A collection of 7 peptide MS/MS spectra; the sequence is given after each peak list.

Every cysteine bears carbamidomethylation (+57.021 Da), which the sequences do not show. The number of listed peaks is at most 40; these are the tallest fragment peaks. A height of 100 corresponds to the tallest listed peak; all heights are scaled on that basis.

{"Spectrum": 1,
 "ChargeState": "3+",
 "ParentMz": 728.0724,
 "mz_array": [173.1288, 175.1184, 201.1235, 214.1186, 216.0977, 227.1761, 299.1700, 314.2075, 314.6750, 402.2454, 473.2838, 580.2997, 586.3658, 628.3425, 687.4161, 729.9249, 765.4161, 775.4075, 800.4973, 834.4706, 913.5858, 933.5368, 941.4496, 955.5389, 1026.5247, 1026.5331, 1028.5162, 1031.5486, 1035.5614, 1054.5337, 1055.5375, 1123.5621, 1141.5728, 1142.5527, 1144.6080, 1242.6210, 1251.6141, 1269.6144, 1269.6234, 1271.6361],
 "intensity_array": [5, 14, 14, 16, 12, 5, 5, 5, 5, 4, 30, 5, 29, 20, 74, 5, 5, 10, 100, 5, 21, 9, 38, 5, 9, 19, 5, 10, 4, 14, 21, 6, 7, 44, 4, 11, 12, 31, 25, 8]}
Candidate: ICDLRPDALSQILTLANIR
Confidence: 99%
Next best: n/a
What each peak is: {"internal LS-CO": 173.1288, "y1": 175.1184, "internal LS": 201.1235, "internal SQ": 216.0977, "internal IL": 227.1761, "internal LAN": 299.1700, "y3": 402.2454, "y4": 473.2838, "y5": 586.3658, "y6": 687.4161, "y7": 800.4973, "y8": 913.5858, "b8": 941.4496, "a9": 1026.5331, "b9": 1054.5337, "b10-H2O": 1123.5621, "b10": 1141.5728, "b11-H2O": 1251.6141, "b11": 1269.6234}

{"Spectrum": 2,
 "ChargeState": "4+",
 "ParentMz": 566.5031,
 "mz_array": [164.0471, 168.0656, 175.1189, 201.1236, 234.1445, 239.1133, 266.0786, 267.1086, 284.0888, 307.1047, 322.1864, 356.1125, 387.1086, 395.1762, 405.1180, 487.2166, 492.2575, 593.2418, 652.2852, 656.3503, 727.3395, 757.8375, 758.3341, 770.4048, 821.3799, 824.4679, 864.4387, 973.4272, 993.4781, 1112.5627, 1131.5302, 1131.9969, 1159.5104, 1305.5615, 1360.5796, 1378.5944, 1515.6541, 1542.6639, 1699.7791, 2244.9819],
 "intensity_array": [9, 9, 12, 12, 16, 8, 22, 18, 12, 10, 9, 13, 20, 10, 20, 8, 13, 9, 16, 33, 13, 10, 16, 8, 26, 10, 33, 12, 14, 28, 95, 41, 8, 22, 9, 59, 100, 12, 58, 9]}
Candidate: FRDETTAHGGSYGYKDDESK
Confidence: 90%
Next best: n/a
What each peak is: {"y2": 234.1445, "y5": 593.2418, "b7": 821.3799, "parent++": 1131.9969, "b11": 1159.5104, "y12": 1305.5615, "b14": 1542.6639}

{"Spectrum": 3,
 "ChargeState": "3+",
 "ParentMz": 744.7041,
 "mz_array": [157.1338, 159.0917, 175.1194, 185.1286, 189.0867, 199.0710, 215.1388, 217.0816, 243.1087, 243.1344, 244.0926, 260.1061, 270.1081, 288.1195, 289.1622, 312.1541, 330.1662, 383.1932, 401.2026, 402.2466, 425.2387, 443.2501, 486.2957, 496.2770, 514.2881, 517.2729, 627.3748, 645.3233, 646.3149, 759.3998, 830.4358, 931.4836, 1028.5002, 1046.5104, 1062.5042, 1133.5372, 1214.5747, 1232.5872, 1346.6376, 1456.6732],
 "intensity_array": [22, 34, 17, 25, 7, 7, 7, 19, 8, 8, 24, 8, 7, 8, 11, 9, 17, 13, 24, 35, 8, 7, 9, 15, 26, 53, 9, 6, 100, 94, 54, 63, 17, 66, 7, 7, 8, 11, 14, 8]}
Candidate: LASEILMQNWDTALEDLNR
Confidence: 99%
Next best: n/a
What each peak is: {"a2": 157.1338, "imm W": 159.0917, "y1": 175.1194, "b2": 185.1286, "internal SE-CO": 189.0867, "internal SE-H2O": 199.0710, "internal EI-CO": 215.1388, "internal SE": 217.0816, "internal QN": 243.1087, "internal EI": 243.1344, "internal MQ": 260.1061, "internal ASE-H2O": 270.1081, "internal ASE": 288.1195, "y2": 289.1622, "internal SEI-H2O": 312.1541, "internal SEI": 330.1662, "b4-H2O": 383.1932, "b4": 401.2026, "y3": 402.2466, "internal SEIL": 443.2501, "a5": 486.2957, "b5-H2O": 496.2770, "b5": 514.2881, "y4": 517.2729, "b6": 627.3748, "y5": 646.3149, "y6": 759.3998, "y7": 830.4358, "y8": 931.4836, "y9-H2O": 1028.5002, "y9": 1046.5104, "y10-H2O": 1214.5747, "y10": 1232.5872, "y11": 1346.6376, "b13-NH3": 1456.6732}

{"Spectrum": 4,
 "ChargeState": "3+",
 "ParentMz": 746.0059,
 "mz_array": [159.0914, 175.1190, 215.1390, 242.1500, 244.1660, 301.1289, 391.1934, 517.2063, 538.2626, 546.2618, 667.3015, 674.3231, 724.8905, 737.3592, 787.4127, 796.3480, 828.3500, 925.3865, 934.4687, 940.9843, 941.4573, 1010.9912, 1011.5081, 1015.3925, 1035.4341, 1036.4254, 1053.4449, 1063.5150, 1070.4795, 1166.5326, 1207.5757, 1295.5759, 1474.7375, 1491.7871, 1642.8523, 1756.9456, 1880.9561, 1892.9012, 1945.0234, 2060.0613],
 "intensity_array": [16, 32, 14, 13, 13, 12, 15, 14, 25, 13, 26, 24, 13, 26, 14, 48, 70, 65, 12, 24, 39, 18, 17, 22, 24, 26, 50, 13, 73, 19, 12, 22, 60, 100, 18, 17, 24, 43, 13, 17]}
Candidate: YHSEPDVIEIQEEEFTDR
Confidence: 99%
Next best: n/a
What each peak is: {"y1": 175.1190, "internal IQ": 242.1500, "b2": 301.1289, "y3": 391.1934, "b4": 517.2063, "y4": 538.2626, "y5": 667.3015, "y6": 796.3480, "b7": 828.3500, "y7": 925.3865, "y8-H2O": 1035.4341, "y8-NH3": 1036.4254, "y8": 1053.4449, "b9": 1070.4795, "y9": 1166.5326, "y10": 1295.5759}

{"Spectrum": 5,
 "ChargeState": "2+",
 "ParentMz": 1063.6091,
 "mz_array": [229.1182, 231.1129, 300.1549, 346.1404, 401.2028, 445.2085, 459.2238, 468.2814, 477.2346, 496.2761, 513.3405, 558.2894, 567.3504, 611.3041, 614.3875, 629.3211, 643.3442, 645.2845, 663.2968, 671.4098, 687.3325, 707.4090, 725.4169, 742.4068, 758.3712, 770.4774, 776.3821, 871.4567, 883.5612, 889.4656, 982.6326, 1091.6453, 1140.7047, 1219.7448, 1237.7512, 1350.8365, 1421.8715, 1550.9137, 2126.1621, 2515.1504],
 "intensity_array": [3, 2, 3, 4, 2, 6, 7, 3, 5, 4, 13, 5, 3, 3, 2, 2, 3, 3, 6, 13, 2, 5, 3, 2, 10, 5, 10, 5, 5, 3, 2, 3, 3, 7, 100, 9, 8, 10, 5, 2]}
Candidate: LDFTVEALPGTVLVGTPVAVK
Confidence: 99%
Next best: n/a
What each peak is: {"b2": 229.1182, "internal VEA": 300.1549, "internal TVEA": 401.2028, "b4-H2O": 459.2238, "internal PGTVL": 468.2814, "b4": 477.2346, "y5": 513.3405, "b5-H2O": 558.2894, "internal PGTVLV": 567.3504, "y6": 614.3875, "y7": 671.4098, "b6-H2O": 687.3325, "b7-H2O": 758.3712, "y8": 770.4774, "b7": 776.3821, "b8-H2O": 871.4567, "y9": 883.5612, "b8": 889.4656, "y10": 982.6326, "y12": 1140.7047, "y13-H2O": 1219.7448, "y13": 1237.7512, "y14": 1350.8365, "y15": 1421.8715, "y16": 1550.9137}

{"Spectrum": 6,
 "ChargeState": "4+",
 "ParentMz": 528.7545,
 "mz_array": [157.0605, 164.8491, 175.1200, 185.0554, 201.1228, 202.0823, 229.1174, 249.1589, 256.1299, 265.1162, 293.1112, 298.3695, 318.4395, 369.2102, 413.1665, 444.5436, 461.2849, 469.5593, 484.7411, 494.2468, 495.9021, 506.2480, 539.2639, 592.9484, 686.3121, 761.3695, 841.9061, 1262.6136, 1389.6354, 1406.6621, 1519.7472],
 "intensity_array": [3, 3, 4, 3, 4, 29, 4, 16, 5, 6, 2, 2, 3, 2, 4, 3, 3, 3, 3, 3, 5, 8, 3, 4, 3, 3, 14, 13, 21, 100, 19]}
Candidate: SNVEYIGSANNHNNHTGKR
Confidence: 90%
Next best: n/a
What each peak is: {"y1": 175.1200, "b2-NH3": 185.0554, "internal VE-CO": 201.1228, "b2": 202.0823, "internal VE": 229.1174, "internal EY-CO": 265.1162, "internal EY": 293.1112, "b4-NH3": 413.1665, "y4": 461.2849, "y13+++": 469.5593, "y9++": 539.2639, "y15++": 841.9061, "y11": 1262.6136, "y13-NH3": 1389.6354, "y13": 1406.6621, "y14": 1519.7472}

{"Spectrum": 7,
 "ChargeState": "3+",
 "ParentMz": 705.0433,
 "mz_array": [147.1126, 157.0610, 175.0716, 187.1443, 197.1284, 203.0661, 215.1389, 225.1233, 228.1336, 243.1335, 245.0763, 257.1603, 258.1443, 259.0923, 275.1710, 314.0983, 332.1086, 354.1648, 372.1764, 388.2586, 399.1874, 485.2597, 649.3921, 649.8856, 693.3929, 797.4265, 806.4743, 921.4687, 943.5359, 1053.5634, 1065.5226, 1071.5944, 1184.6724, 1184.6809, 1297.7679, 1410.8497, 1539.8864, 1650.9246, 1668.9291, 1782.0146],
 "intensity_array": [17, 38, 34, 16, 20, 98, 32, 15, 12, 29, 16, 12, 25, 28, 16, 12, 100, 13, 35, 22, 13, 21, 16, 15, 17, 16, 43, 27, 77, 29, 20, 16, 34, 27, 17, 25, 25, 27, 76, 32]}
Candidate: SDEIEEIILQHGFTILQK
Confidence: 99%
Next best: n/a
What each peak is: {"y1": 147.1126, "a2": 175.0716, "internal TI-CO": 187.1443, "internal TI-H2O": 197.1284, "b2": 203.0661, "internal TI": 215.1389, "internal EI-H2O": 225.1233, "internal EI": 243.1335, "internal DE": 245.0763, "y2-H2O": 257.1603, "y2-NH3": 258.1443, "internal EE": 259.0923, "y2": 275.1710, "b3-H2O": 314.0983, "b3": 332.1086, "internal EIE-H2O": 354.1648, "internal EIE": 372.1764, "y3": 388.2586, "internal IEEI": 485.2597, "y7": 806.4743, "y8": 943.5359, "y9": 1071.5944, "y10": 1184.6809, "y11": 1297.7679, "y12": 1410.8497, "y13": 1539.8864, "y14-H2O": 1650.9246, "y14": 1668.9291, "y15": 1782.0146}

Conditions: The specimen is from Nematostella vectensis. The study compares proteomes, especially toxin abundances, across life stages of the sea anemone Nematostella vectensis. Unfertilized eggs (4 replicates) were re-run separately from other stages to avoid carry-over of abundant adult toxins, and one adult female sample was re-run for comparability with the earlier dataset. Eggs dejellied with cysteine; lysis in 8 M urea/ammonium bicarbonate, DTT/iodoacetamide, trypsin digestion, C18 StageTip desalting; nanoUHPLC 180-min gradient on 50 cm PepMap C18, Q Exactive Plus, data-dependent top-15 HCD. The proteins were cleaved with trypsin. Fragments with a clear isotope pattern were recalculated as singly charged ions.